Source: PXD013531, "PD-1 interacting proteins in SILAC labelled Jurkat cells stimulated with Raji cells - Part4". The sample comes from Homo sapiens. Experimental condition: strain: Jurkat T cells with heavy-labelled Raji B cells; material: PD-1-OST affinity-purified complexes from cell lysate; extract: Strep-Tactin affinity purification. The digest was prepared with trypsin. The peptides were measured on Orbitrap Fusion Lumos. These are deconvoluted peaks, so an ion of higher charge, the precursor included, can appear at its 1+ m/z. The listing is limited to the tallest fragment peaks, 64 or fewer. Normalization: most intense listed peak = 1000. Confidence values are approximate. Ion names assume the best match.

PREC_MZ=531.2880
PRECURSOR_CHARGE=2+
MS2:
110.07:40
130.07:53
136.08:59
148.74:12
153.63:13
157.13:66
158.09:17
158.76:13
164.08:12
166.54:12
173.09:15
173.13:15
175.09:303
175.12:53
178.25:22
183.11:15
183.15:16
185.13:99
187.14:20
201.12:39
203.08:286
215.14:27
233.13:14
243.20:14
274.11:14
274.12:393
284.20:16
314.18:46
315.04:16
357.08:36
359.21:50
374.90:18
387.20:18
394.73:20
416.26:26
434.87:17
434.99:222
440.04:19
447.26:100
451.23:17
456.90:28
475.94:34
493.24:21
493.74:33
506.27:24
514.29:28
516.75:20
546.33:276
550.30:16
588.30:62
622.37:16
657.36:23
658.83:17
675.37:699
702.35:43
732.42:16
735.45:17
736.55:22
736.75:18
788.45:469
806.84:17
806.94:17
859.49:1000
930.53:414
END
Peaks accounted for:
m/z 175.12: y1 +R
m/z 675.37: y5
m/z 788.45: y6 +L
m/z 394.73: y6++
m/z 859.49: y7 +A
m/z 930.53: y8 +A
m/z 203.08: b2 +MA
m/z 274.12: b3 +A
m/z 387.20: b4 +L
m/z 158.09: y1-NH3
m/z 175.09: a2
m/z 359.21: a4
m/z 157.13: internal AL-CO
m/z 185.13: internal AL
Possible sequences:
1) MAALNMRVR | 90%
Modified residues: none
Theoretical neutral mass: 1060.5634 Da
Precursor mass error: -1.8 ppm
Share of listed intensity explained: 69%
Cleavages seen: 5 of 8
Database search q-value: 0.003
Order taken from the database: N5-V8